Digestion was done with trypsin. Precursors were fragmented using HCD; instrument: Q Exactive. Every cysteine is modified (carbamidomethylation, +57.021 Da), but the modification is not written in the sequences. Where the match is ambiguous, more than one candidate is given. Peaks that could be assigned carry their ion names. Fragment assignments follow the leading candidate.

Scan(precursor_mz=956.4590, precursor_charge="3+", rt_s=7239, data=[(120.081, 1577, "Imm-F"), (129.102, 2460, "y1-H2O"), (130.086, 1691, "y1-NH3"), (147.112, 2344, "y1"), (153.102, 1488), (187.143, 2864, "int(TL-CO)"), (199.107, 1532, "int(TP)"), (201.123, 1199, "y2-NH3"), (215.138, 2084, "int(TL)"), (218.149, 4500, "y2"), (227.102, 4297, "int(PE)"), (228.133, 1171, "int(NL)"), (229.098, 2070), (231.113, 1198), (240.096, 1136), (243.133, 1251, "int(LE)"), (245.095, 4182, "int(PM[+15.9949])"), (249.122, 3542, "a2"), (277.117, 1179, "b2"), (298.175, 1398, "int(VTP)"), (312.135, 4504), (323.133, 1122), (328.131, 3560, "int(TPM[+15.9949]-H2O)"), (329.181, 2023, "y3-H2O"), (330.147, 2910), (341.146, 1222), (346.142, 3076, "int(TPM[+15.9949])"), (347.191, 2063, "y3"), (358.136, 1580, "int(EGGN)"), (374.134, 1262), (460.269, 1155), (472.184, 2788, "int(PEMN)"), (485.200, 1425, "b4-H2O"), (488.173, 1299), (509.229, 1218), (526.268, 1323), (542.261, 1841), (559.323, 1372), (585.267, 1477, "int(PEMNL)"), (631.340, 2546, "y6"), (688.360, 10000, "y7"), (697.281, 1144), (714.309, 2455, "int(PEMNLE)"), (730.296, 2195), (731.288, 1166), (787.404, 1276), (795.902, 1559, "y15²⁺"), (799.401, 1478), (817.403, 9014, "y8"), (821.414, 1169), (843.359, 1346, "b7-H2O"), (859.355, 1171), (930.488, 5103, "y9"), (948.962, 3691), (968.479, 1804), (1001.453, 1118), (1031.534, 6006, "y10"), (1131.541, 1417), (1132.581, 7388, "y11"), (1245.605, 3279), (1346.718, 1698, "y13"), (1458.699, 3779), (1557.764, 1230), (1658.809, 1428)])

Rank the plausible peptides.
EFPEMNLESVTPM[+15.9949]TLTTLEGGNLEAK
Confidence: high

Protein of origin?
Lipocalin-1 (LCN1, P31025, Homo sapiens), residues 45 to 70.

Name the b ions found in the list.
b2.

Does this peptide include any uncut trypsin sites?
There are none.

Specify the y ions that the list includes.
y1, y2, y3, y6, y7, y8, y9, y10, y11, y13 and y15.